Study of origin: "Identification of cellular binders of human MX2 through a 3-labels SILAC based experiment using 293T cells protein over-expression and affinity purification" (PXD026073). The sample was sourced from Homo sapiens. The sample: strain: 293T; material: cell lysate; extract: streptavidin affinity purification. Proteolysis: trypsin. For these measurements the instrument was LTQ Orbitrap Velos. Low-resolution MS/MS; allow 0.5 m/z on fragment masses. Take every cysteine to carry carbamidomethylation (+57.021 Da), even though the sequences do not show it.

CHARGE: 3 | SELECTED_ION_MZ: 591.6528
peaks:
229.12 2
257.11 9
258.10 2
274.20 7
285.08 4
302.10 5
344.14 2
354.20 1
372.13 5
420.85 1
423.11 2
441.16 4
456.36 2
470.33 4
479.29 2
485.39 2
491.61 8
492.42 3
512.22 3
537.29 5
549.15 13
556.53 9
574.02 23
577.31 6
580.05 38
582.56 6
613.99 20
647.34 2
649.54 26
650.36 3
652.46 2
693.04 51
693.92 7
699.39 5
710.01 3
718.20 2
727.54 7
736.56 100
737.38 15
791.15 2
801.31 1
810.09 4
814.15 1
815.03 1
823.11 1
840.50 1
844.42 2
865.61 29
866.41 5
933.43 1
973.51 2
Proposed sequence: (+26)-QFSSADEAALKEPIIK [85%]
Matched intensity: 53% | Protein match: Methylcrotonoyl-CoA carboxylase beta chain, mitochondrial (MCCC2, Q9HCC0) | Location: 496-511 | Protein's organism: Homo sapiens | Measured neutral mass: 1771.937 Da
Peak labels: 736.56 (y14²⁺); 693.04 (y13²⁺); 649.54 (y12²⁺); 613.99 (y11²⁺); 556.53 (y10²⁺); 491.61 (y14³⁺ or y9²⁺); 727.54 (y6); 372.13 (b3-NH3); 302.10 (b2); 810.09 (y15²⁺); 285.08 (b2-NH3); 470.33 (y4); 933.43 (b9)